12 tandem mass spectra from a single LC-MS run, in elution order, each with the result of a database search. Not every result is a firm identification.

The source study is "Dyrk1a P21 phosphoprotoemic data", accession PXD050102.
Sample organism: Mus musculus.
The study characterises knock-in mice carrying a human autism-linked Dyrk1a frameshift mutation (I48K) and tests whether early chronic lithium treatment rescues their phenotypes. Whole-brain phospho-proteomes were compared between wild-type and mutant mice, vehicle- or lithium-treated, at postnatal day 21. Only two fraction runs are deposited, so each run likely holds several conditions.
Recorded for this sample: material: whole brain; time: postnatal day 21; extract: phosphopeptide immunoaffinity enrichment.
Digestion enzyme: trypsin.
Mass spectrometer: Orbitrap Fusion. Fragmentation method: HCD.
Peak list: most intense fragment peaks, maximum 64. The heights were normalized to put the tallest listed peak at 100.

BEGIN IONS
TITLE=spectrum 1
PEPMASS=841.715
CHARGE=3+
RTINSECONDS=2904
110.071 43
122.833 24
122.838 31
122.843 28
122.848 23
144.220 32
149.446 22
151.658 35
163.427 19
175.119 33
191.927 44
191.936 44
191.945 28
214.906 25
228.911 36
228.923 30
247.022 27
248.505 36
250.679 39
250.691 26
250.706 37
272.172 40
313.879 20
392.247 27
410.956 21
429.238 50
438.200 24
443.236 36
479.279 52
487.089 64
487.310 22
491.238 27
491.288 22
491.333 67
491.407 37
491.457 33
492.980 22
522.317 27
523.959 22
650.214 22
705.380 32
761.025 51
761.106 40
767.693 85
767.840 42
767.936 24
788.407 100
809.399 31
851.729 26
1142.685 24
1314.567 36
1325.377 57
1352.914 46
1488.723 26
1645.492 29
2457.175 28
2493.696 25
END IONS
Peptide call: [+304.2071]-SSPET[+79.9663]PPQDSTC[+57.0215]VDDIHPR isolated at M+1 (confidence 90%)
Formula: C95[13C]7H162N27[15N]2O41PS
Calculated monoisotopic mass: 2521.1117 Da
Bonds covered: 7 of 18
Neutral mass: 2522.123 Da (M+1 peak)
Fragment ions:
| m/z | ion |
|---|---|
| 110.07 | imm. H |
| 175.12 | y1 |
| 272.17 | y2 |
| 392.25 | b1 |
| 479.28 | b2 |
| 522.32 | y4 |
| 705.38 | b4 |
| 788.41 | b5-H3PO4 |
| 1314.57 | y11 |

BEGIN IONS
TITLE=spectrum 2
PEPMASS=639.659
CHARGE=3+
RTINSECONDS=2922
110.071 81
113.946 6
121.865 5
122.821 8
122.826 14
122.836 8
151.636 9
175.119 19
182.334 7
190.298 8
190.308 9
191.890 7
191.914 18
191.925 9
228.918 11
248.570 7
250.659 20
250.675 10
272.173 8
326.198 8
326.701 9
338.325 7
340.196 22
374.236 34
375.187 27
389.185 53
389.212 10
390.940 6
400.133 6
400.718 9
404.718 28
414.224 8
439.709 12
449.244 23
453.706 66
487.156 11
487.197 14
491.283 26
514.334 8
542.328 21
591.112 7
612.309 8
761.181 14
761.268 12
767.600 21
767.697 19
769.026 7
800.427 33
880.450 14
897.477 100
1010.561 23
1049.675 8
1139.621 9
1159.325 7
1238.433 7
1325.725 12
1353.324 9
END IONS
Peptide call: [+304.2071]-S[+79.9663]PAHELPPSQEALR isolated at M+1 (confidence 90%)
Formula: C74[13C]7H132N21[15N]2O28P
Calculated monoisotopic mass: 1914.9525 Da
Bonds covered: 5 of 13
Neutral mass: 1915.955 Da (M+1 peak)
Fragment ions:
| m/z | ion |
|---|---|
| 110.07 | imm. H |
| 175.12 | y1 |
| 340.20 | b4-H3PO4++ |
| 389.19 | b4++ |
| 400.72 | y7++ |
| 404.72 | b5-H3PO4++ |
| 449.24 | y8++ |
| 453.71 | b5++ |
| 542.33 | b3-H3PO4 |
| 612.31 | a3 |
| 800.43 | y7 |
| 880.45 | y8-NH3 |
| 897.48 | y8 |
| 1010.56 | y9 |

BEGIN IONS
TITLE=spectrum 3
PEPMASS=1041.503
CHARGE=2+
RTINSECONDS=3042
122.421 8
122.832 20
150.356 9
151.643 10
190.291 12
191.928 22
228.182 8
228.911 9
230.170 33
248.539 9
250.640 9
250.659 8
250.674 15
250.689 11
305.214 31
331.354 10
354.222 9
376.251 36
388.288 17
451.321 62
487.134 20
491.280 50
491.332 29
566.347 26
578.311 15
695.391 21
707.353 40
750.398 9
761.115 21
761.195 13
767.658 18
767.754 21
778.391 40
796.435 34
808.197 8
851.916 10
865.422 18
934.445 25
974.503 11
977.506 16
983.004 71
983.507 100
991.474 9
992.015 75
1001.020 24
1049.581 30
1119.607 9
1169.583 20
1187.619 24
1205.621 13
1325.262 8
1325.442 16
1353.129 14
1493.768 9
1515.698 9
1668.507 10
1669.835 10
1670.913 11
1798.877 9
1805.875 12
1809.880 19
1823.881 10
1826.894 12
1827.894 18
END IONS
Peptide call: [+304.2071]-ADSEASS[+79.9663]GPVTEDK[+304.2071] isolated at M+1 (confidence 98%)
Formula: C71[13C]14H140N17[15N]4O36P
Calculated monoisotopic mass: 2079.9859 Da
Bonds covered: 11 of 13
Neutral mass: 2080.991 Da (M+1 peak)
Fragment ions:
| m/z | ion |
|---|---|
| 305.21 | tag ion |
| 376.25 | b1 |
| 451.32 | y1 |
| 491.28 | b2 |
| 566.35 | y2 |
| 578.31 | b3 |
| 695.39 | y3 |
| 707.35 | b4 |
| 750.40 | a5 |
| 778.39 | b5 |
| 796.44 | y4 |
| 865.42 | b6 |
| 934.45 | b7-H3PO4 |
| 991.47 | b8-H3PO4 |
| 992.02 | parent-H3PO4++ |
| 1049.58 | y7 |

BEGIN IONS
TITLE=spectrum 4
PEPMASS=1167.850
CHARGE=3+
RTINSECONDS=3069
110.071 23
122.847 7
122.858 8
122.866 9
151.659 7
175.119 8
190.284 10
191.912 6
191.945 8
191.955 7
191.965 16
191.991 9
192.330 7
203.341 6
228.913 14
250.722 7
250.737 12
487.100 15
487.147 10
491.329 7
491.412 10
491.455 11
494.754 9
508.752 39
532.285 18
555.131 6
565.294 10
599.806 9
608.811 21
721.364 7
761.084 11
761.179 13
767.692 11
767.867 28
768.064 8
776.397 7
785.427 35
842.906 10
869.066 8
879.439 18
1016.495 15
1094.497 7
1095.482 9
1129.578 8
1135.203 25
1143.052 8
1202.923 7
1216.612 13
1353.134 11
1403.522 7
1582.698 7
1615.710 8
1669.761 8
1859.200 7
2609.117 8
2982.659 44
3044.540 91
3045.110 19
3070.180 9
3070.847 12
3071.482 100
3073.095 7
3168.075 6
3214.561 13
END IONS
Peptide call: [+304.2071]-SSSPSEHLSPQQDGVDTSC[+57.0215]STGS[+79.9663]PGVATANR isolated at M+1 (confidence 50%) / [+304.2071]-SSSPSEHLSPQQDGVDTSC[+57.0215]S[+79.9663]TGSPGVATANR isolated at M+1 (confidence 10%) / [+304.2071]-SSSPSEHLSPQQDGVDTS[+79.9663]C[+57.0215]STGSPGVATANR isolated at M+1 (confidence 10%) / [+304.2071]-SSSPSEHLSPQQDGVDT[+79.9663]SC[+57.0215]STGSPGVATANR isolated at M+1 (confidence 5%)
Neutral mass: 3500.528 Da (M+1 peak)
Fragment ions (top candidate):
| m/z | ion |
|---|---|
| 110.07 | imm. H |
| 175.12 | y1 |
| 508.75 | b7++ |
| 532.29 | y5 |
| 565.29 | b8++ |
| 599.81 | b9-H2O++ |
| 608.81 | b9++ |
| 721.36 | b11++ |
| 776.40 | b12-H2O++ |
| 785.43 | y8 |
| 842.91 | b13++ |
| 879.44 | b6 |
| 1016.50 | b7 |
| 1129.58 | b8 |
| 1216.61 | b9 |

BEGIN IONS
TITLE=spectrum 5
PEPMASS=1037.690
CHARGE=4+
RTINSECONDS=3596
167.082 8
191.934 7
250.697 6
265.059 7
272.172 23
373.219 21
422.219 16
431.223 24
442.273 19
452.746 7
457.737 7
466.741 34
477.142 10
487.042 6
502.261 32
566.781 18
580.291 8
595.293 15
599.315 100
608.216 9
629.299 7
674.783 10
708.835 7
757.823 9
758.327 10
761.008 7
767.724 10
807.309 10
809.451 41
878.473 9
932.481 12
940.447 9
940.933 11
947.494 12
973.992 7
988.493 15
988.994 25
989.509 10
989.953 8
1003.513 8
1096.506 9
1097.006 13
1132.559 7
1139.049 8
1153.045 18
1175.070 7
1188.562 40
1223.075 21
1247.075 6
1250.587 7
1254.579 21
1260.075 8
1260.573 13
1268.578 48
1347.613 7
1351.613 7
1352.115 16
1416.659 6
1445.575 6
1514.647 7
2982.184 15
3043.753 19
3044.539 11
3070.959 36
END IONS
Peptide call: [+304.2071]-HTSSSGAAEGASC[+57.0215]SERPAGSLAC[+57.0215]PS[+79.9663]PN[+0.9840]C[+57.0215]S[+79.9663]PLPETPR (confidence 90%)
Formula: C155[13C]7H262N48[15N]2O67P2S3
Calculated monoisotopic mass: 4146.7444 Da
Bonds covered: 16 of 35
Neutral mass: 4146.731 Da
Fragment ions:
| m/z | ion |
|---|---|
| 265.06 | internal-PS[+79.9663] |
| 272.17 | y2 |
| 373.22 | y3 |
| 422.22 | b6-H2O++ |
| 431.22 | b6++ |
| 442.27 | b1 |
| 457.74 | b7-H2O++ |
| 466.74 | b7++ |
| 477.14 | internal-PS[+79.9663]PN[+0.9840] |
| 502.26 | y4 |
| 566.78 | b9++ |
| 595.29 | b10++ |
| 599.32 | y5 |
| 674.78 | y11++ |
| 757.82 | y13-H3PO4++ |
| 758.33 | y13-H3PO4++ iso1 |
| 809.45 | y7 |
| 878.47 | y8-H3PO4 |
| 932.48 | b7 |
| 1003.51 | b8 |
| 1096.51 | b20++ |
| 1097.01 | b20++ iso1 |
| 1132.56 | b9 |
| 1153.05 | b21++ |
| 1188.56 | b22++ |
| 1250.59 | y11-H3PO4 |
| 1260.08 | b23-NH3++ |
| 1260.57 | b23-NH3++ iso1 |
| 1268.58 | b23++ |
| 1351.61 | b25-H3PO4++ |
| 1352.12 | b25-H3PO4++ iso1 |
| 1514.65 | y13-H3PO4 |

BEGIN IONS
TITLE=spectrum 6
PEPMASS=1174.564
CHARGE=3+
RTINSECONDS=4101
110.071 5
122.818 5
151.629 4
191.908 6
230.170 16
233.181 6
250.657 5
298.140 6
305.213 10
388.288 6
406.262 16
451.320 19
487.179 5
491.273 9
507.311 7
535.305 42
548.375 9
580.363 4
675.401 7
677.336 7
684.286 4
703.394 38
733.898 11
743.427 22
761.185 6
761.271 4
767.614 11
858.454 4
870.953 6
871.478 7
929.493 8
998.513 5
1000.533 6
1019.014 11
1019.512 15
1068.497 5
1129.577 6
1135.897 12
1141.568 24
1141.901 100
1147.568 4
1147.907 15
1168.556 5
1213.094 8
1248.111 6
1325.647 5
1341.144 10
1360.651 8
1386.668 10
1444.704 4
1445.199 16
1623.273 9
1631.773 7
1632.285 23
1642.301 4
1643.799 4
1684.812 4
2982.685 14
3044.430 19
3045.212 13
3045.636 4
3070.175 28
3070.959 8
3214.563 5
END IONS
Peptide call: [+304.2071]-TEPAPAEEQEPAEGTDQARLS[+79.9663]ADYEK[+304.2071] isolated at M+1 (confidence 98%)
Formula: C134[13C]14H233N34[15N]4O58P
Calculated monoisotopic mass: 3519.6540 Da
Bonds covered: 13 of 25
Neutral mass: 3520.670 Da (M+1 peak)
Fragment ions:
| m/z | ion |
|---|---|
| 298.14 | internal-EPA |
| 305.21 | tag ion |
| 406.26 | b1 |
| 451.32 | y1 |
| 507.31 | a2 |
| 535.31 | b2 |
| 580.36 | y2 |
| 675.40 | a4 |
| 684.29 | internal-PAEEQE |
| 703.39 | b4 |
| 733.90 | y10-H3PO4++ |
| 743.43 | y3 |
| 858.45 | y4 |
| 871.48 | b6 |
| 929.49 | y5 |
| 998.51 | y6-H3PO4 |
| 1000.53 | b7 |
| 1019.01 | y16-H3PO4++ |
| 1019.51 | y16-H3PO4++ iso1 |
| 1129.58 | b8 |
| 1141.57 | parent-H3PO4+++ |
| 1141.90 | parent-H3PO4+++ iso1 |
| 1168.56 | parent-NH3+++ |
| 1213.09 | b20++ |
| 1360.65 | y22-H3PO4++ |
| 1386.67 | b10 |
| 1444.70 | y24-H3PO4++ |
| 1445.20 | y24-H3PO4++ iso1 |

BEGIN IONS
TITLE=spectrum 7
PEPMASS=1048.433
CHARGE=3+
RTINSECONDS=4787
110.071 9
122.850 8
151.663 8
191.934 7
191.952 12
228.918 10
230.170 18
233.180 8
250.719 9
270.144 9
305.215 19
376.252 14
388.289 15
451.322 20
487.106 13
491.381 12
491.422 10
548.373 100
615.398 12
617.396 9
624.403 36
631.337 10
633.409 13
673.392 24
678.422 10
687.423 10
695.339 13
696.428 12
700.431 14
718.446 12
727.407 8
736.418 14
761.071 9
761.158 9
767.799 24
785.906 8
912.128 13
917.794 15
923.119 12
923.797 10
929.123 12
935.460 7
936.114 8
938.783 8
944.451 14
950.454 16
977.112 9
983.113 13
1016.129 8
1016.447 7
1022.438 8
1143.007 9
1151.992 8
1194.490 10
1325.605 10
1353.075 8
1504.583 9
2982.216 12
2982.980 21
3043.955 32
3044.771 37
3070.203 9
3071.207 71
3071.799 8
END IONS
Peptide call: [+304.2071]-AM[+15.9949]GDEES[+79.9663]GDS[+79.9663]DGS[+79.9663]PK[+304.2071]TS[+79.9663]PK[+304.2071] (confidence 95%)
Formula: C98[13C]21H198N24[15N]6O57P4S
Calculated monoisotopic mass: 3142.2715 Da
Bonds covered: 5 of 18
Neutral mass: 3142.277 Da
Fragment ions:
| m/z | ion |
|---|---|
| 305.22 | tag ion |
| 376.25 | b1 |
| 451.32 | y1 |
| 548.37 | y2 |
| 617.40 | y3-H3PO4 |
| 624.40 | y6-H3PO4++ |
| 631.34 | b4-CH4SO |
| 673.39 | y6++ |
| 695.34 | b4 |
| 718.45 | y4-H3PO4 |
| 736.42 | y8-H3PO4++ |
| 1022.44 | b7-H3PO4 |
| 1194.49 | b9-H3PO4 |

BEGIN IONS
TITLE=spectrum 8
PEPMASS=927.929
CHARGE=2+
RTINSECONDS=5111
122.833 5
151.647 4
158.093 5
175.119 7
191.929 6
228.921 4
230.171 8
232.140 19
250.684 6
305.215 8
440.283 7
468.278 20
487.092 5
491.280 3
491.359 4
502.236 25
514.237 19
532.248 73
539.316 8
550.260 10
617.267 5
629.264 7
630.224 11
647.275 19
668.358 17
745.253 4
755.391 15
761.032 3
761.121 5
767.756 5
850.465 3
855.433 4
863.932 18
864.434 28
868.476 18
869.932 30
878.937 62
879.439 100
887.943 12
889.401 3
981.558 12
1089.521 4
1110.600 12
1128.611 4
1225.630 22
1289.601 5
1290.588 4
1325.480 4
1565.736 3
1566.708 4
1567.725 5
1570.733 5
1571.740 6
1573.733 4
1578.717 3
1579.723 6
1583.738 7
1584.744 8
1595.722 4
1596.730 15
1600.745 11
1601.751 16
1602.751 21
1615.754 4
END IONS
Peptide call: [+304.2071]-YAESILEN[+0.9840]GS[+79.9663]SSGR (confidence 90%)
Formula: C68[13C]7H121N18[15N]2O32P
Calculated monoisotopic mass: 1853.8369 Da
Bonds covered: 10 of 13
Neutral mass: 1853.843 Da
Fragment ions:
| m/z | ion |
|---|---|
| 158.09 | y1-NH3 |
| 175.12 | y1 |
| 232.14 | y2 |
| 305.22 | tag ion |
| 440.28 | a1 |
| 468.28 | b1 |
| 532.25 | y6-H3PO4 |
| 539.32 | b2 |
| 630.22 | y6 |
| 647.28 | y7-H3PO4 |
| 668.36 | b3 |
| 745.25 | y7 |
| 755.39 | b4 |
| 850.47 | b5-H2O |
| 868.48 | b5 |
| 878.94 | parent-H3PO4++ |
| 879.44 | parent-H3PO4++ iso1 |
| 889.40 | y9-H3PO4 |
| 981.56 | b6 |
| 1089.52 | y11-H3PO4 |
| 1110.60 | b7 |
| 1225.63 | b8 |
| 1289.60 | y13-H3PO4 |

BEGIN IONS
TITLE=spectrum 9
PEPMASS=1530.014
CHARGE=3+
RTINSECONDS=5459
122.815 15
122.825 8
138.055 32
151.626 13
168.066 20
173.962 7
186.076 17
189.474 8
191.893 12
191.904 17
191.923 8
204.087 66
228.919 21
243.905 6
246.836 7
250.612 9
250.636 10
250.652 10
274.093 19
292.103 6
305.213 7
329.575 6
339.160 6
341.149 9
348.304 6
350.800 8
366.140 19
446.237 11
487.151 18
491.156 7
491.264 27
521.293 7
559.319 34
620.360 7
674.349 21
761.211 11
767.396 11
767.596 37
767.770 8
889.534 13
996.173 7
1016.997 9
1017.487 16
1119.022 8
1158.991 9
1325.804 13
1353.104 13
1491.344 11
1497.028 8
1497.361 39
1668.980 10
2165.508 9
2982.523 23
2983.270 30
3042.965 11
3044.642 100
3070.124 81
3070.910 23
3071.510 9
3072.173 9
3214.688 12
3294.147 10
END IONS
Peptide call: [+304.2071]-TDVLGVHEAEAEEPEAGK[+304.2071]S[+79.9663]EAEDDEEDEVDDLPSSR isolated at M+1 (confidence 60%)
Neutral mass: 4587.020 Da (M+1 peak)
Fragment ions:
| m/z | ion |
|---|---|
| 305.21 | tag ion |
| 446.24 | y4 |
| 521.29 | b2 |
| 559.32 | y5 |
| 620.36 | b3 |
| 674.35 | y6 |
| 889.53 | b6 |
| 1017.49 | y9 |
| 1497.03 | parent-H3PO4+++ |
| 1497.36 | parent-H3PO4+++ iso1 |

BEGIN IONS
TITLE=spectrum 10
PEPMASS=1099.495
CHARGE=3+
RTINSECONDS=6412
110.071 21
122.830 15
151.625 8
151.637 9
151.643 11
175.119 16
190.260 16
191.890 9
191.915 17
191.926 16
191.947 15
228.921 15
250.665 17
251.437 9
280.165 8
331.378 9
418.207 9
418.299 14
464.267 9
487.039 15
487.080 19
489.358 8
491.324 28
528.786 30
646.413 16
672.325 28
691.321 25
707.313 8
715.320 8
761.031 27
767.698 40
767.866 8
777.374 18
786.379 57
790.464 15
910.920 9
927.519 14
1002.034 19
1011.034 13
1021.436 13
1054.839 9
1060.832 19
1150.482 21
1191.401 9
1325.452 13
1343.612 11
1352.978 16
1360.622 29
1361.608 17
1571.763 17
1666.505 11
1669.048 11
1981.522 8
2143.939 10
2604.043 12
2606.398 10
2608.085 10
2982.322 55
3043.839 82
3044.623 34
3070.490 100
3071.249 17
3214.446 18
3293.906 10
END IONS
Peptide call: [+304.2071]-LLN[+0.9840]GS[+79.9663]HENGDLDPTSPLENTDC[+57.0215]IQDR isolated at M+1 (confidence 85%)
Formula: C126[13C]7H213N36[15N]2O55PS
Calculated monoisotopic mass: 3294.4672 Da
Bonds covered: 8 of 25
Neutral mass: 3295.463 Da (M+1 peak)
Fragment ions:
| m/z | ion |
|---|---|
| 110.07 | imm. H |
| 175.12 | y1 |
| 418.21 | y3 |
| 418.30 | b1 |
| 646.41 | b3 |
| 691.32 | y5 |
| 715.32 | y12-H2O++ |
| 1021.44 | y8 |
| 1150.48 | y9 |
| 1360.62 | y11 |

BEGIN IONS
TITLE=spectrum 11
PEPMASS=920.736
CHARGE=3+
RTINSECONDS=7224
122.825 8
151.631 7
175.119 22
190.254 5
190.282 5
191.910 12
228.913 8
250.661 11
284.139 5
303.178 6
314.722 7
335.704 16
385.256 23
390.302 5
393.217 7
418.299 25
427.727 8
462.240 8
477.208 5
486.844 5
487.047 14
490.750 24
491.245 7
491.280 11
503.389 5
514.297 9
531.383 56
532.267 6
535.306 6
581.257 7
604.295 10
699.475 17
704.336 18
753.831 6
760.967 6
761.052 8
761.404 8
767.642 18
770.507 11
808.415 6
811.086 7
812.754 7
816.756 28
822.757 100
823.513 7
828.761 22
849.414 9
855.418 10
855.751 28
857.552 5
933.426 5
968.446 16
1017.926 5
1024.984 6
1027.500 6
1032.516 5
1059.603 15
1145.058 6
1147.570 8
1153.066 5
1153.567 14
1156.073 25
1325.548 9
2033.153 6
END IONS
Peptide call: [+304.2071]-LLPAASSDAES[+79.9663]GTGS[+79.9663]S[+79.9663]DREPIR (confidence 45%) / [+304.2071]-LLPAASSDAESGT[+79.9663]GS[+79.9663]S[+79.9663]DREPIR (confidence 25%) / [+304.2071]-LLPAASSDAES[+79.9663]GT[+79.9663]GSS[+79.9663]DREPIR (confidence 15%)
Neutral mass: 2759.186 Da
Fragment ions (top candidate):
| m/z | ion |
|---|---|
| 175.12 | y1 |
| 335.70 | y5++ |
| 385.26 | y3 |
| 390.30 | a1 |
| 393.22 | y6++ |
| 418.30 | b1 |
| 427.73 | y7-H3PO4++ |
| 503.39 | a2 |
| 514.30 | y4 |
| 531.38 | b2 |
| 699.48 | b4 |
| 770.51 | b5 |
| 1059.60 | b8 |

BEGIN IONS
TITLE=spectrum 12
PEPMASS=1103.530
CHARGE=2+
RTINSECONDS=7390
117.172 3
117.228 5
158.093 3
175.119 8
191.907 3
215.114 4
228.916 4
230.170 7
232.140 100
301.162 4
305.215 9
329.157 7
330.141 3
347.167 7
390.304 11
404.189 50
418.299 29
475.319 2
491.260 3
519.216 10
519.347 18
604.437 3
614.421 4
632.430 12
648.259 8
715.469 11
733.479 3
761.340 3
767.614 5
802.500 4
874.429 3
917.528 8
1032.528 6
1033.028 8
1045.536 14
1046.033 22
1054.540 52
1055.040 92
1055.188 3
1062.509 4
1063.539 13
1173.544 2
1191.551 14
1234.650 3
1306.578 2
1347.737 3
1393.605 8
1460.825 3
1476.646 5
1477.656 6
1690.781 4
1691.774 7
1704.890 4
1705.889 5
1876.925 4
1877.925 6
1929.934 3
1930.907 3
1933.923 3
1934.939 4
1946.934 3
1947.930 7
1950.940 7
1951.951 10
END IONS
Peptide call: [+304.2071]-LTLTSDES[+79.9663]TLIEDGN[+0.9840]GR (confidence 90%)
Formula: C82[13C]7H150N21[15N]2O39P
Calculated monoisotopic mass: 2205.0374 Da
Bonds covered: 12 of 16
Neutral mass: 2205.045 Da
Fragment ions:
| m/z | ion |
|---|---|
| 158.09 | y1-NH3 |
| 175.12 | y1 |
| 215.11 | y2-NH3 |
| 232.14 | y2 |
| 305.22 | tag ion |
| 329.16 | y3-H2O |
| 330.14 | y3-NH3 |
| 347.17 | y3 |
| 390.30 | a1 |
| 404.19 | y4 |
| 418.30 | b1 |
| 519.22 | y5 |
| 519.35 | b2 |
| 604.44 | a3 |
| 614.42 | b3-H2O |
| 632.43 | b3 |
| 648.26 | y6 |
| 715.47 | b4-H2O |
| 733.48 | b4 |
| 761.34 | y7 |
| 802.50 | b5-H2O |
| 874.43 | y8 |
| 917.53 | b6-H2O |
| 1054.54 | parent-H3PO4++ |
| 1055.04 | parent-H3PO4++ iso1 |
| 1173.54 | y11-H3PO4 |
| 1234.65 | b9-H3PO4 |
| 1347.74 | b10-H3PO4 |
| 1460.83 | b11-H3PO4 |
| 1476.65 | y14-H3PO4 |
| 1477.66 | y14-H3PO4 iso1 |
| 1690.78 | y16-H3PO4 |
| 1691.77 | y16-H3PO4 iso1 |
| 1704.89 | b13-H3PO4 |
| 1705.89 | b13-H3PO4 iso1 |
| 1876.93 | b15-H3PO4 |
| 1877.93 | b15-H3PO4 iso1 |